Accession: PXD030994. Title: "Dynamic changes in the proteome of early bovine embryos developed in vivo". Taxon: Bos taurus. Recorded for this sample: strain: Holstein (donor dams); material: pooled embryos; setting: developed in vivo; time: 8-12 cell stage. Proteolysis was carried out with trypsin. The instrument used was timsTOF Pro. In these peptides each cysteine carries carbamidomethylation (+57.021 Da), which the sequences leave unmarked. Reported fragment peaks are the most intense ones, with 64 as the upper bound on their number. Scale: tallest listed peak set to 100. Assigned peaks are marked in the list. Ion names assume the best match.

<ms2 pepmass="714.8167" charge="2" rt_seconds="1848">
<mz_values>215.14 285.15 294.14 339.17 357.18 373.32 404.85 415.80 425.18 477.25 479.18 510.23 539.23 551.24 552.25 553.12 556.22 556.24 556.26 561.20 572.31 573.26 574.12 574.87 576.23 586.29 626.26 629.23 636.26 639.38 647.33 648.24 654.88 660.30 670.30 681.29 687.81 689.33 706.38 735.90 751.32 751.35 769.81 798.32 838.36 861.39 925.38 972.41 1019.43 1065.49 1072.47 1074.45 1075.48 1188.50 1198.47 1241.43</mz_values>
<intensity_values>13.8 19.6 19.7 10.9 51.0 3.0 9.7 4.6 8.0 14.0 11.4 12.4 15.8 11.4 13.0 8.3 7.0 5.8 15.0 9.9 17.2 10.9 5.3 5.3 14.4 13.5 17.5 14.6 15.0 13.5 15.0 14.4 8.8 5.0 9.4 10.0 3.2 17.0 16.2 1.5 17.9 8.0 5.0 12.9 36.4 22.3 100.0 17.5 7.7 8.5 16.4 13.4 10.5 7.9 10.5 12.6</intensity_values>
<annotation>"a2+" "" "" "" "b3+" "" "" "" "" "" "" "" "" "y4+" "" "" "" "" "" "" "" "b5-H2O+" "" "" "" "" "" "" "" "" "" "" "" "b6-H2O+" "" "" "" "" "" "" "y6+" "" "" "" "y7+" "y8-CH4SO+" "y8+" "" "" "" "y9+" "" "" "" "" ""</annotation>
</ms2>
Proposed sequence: ELNFSSAEQM[+15.9949]EK (90%)
Modifications: oxidation on M10
Elemental formula: C59H93N15O24S
Precursor mass error: -3.5 ppm
Share of listed intensity explained: 36%
Bonds covered: 5 of 11
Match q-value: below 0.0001
Protein: Retinal rod rhodopsin-sensitive cGMP 3',5'-cyclic phosphodiesterase subunit delta (PDE6D, Q95142)
Residues: 62-73
Taxon: Bos taurus
Neutral mass: 1427.619 Da
Residues whose order the peaks leave open: E1-N3, A7-E8, Q9-K12